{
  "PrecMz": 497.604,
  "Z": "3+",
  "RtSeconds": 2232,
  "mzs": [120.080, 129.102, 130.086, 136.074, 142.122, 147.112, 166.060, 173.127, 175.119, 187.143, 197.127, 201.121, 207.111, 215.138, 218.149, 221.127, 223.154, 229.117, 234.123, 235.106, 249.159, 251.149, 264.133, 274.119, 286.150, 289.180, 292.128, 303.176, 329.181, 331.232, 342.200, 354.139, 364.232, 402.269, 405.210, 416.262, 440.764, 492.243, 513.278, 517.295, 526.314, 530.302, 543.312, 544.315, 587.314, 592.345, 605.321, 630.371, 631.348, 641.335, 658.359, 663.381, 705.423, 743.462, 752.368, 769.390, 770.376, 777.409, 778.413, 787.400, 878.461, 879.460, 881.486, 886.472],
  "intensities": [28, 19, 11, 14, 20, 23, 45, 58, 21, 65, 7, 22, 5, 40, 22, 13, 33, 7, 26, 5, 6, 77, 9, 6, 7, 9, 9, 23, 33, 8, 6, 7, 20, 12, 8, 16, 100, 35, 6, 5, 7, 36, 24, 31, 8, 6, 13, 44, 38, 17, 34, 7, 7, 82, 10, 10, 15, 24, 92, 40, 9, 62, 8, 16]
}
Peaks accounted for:
y1	175.12
y2	303.18
y3	416.26
y4	530.30
y5	658.36
y6	787.40
y7	886.47
b2	201.12
b3	329.18
b4	492.24
b5	605.32
y2-NH3	286.15
y4-NH3	513.28
y5-NH3	641.34
y6-H2O	769.39
y6-NH3	770.38
b5-H2O	587.31
a2	173.13
int. IVE	342.20
int. QYI	405.21
immonium Y	136.07
Possible peptides:
* TVQYIVEQNLQR	0.99
Chemical formula: C65H107N19O21 | Matched intensity: 29% | Stretches of unproven order: T1-V2

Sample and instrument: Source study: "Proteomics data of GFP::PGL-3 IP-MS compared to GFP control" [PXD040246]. Sample from Caenorhabditis elegans. Sample details: material: embryos; treatment: heat stress (26 °C); extract: GFP-Trap immunoprecipitation. Peptides were produced with trypsin as the protease. Precursors were fragmented using HCD; instrument: Orbitrap Exploris 480.